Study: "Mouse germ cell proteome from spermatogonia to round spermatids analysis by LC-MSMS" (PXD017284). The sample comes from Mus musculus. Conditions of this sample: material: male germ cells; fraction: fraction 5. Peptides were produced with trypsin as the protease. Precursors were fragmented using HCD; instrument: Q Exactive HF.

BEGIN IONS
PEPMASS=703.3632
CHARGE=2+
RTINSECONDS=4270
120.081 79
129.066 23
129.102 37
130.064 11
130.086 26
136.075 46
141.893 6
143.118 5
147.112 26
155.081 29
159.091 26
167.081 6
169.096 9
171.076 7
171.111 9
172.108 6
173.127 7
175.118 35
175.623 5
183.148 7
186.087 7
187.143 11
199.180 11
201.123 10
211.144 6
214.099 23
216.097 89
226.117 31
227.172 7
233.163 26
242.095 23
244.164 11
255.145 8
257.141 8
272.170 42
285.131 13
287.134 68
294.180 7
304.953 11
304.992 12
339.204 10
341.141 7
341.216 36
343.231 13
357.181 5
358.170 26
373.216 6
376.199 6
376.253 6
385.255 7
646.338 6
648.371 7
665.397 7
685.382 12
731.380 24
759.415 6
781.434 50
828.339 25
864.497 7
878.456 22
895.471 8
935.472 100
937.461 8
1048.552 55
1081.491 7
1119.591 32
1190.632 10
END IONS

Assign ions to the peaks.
{"120.081": "F immonium", "143.118": "internal LG-CO", "171.111": "internal LG", "175.118": "y1+", "183.148": "internal LP-CO", "186.087": "internal NA", "211.144": "internal LP", "216.097": "b2+", "255.145": "y2-NH3+", "272.170": "y2+", "287.134": "b3+", "341.141": "b4-NH3+", "358.170": "b4+", "385.255": "y3+", "731.380": "y6+", "878.456": "y7+", "935.472": "y8+", "1048.552": "y9+", "1119.591": "y10+", "1190.632": "y11+"}

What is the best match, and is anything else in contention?
TNAALGFSQMLPR
How sure: high

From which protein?
Mitochondrial inner membrane m-AAA protease component paraplegin (Spg7, Q3ULF4), residues 600 to 612.

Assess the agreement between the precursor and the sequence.
The calculated m/z is 703.3665, so the error is -4.6 ppm.

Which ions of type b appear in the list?
b2, b3 and b4.